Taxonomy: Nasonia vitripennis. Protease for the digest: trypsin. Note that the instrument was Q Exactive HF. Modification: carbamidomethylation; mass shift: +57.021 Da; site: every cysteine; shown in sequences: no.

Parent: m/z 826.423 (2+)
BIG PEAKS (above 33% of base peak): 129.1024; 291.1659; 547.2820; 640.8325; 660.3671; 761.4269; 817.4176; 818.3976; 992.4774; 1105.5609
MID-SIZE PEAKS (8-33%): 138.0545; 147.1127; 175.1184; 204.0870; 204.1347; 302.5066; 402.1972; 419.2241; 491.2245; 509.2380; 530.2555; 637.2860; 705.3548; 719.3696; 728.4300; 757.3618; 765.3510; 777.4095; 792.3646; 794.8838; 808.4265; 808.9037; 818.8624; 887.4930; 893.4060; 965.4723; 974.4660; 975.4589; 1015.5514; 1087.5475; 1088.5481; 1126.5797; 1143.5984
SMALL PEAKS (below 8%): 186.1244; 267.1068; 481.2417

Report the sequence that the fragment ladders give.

The precursor at m/z 826.423, charge 2+, has a neutral mass of 1650.831 Da.

y-ion series, C-terminus onward, starting at 19.018 (water plus a proton):
y1 147.1127: +128.0949 = K
y2 204.1347: +57.0220 = G
y3 291.1659: +87.0312 = S
y4 419.2241: +128.0582 = Q
y5 547.2820: +128.0579 = Q
y6 660.3671: +113.0851 = L/I
y8 887.4930: +227.1259 = tentatively A + R, or L/I + N, or Q + V, order unknown
y9 1015.5514: +128.0584 = Q
Going from the last y ion to the whole peptide (MH+): 636.29 = a stretch of undetermined residues

For the b series, read from the N-terminus and start from a proton (1.007):
b 509.2380: +508.2307 = a stretch of undetermined residues
b 637.2860: +128.0480 = Q
b 765.3510: +128.0650 = Q
b 893.4060: +128.0550 = Q
b 992.4774: +99.0714 = V
b 1105.5609: +113.0835 = L/I

So far the sequence reads {508.2307}QQQVLQQSGK, with masses in place of the unread parts. Each L may be isoleucine.

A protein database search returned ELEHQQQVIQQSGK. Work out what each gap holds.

ELEH weighs 508.228, for the gap of 508.2307.
Peptide mass: 1650.833 Da (calculated).

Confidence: near certain
Matched peaks:
147.1127 y1 +K
204.1347 y2 +G
291.1659 y3 +S
419.2241 y4 +Q
547.2820 y5 +Q
660.3671 y6 +I
887.4930 y8 +QV
1015.5514 y9 +Q
640.8325 y11^2 +HQ
705.3548 y12^2 +E
509.2380 b4
637.2860 b5 +Q
765.3510 b6 +Q
893.4060 b7 +Q
992.4774 b8 +V
1105.5609 b9 +I
129.1024 y1-H2O
186.1244 y2-H2O
402.1972 y4-NH3
530.2555 y5-NH3
1126.5797 y10-NH3
491.2245 b4-H2O
974.4660 b8-H2O
975.4589 b8-NH3
1087.5475 b9-H2O
481.2417 a4
817.4176 p-H2O^2
267.1068 internal-EH
1088.5481 b9-H2O isotope